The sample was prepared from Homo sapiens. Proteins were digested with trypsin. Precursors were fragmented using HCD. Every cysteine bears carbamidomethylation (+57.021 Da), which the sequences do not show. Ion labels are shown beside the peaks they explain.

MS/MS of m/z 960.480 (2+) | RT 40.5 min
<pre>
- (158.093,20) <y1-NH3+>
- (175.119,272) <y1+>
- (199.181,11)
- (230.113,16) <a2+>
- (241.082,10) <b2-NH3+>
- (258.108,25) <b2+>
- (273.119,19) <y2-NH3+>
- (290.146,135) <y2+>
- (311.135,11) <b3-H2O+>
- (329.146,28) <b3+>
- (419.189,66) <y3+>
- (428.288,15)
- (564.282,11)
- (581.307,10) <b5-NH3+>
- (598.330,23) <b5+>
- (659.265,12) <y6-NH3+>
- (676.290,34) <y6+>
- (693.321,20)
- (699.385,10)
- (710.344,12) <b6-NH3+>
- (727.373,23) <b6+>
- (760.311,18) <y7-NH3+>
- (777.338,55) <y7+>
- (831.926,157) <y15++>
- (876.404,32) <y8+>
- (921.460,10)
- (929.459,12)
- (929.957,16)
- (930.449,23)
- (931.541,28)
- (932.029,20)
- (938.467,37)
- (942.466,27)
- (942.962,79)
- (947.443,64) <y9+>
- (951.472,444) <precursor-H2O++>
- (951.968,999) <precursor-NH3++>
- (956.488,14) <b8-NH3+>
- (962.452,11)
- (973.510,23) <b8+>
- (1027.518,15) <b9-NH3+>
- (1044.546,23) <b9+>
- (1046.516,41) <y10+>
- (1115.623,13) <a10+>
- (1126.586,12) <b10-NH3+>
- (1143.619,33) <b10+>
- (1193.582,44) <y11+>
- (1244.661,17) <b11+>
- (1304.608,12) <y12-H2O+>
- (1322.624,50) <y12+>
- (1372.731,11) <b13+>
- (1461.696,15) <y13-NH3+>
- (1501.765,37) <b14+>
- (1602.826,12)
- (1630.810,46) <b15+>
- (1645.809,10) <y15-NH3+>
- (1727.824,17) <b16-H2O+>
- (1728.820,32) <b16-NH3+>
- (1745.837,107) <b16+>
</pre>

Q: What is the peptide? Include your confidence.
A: QEALREFVAVTGAEEDR, confident

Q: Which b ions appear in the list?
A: b2, b3, b5, b6, b8, b9, b10, b11, b13, b14, b15 and b16.

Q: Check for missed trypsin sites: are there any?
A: 1 skipped, after R5.

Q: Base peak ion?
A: m/z 951.968, ion precursor-NH3++, the whole peptide after loss of ammonia.

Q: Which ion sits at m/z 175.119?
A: m/z 175.119: y1+, the last residue (R), charge 1+.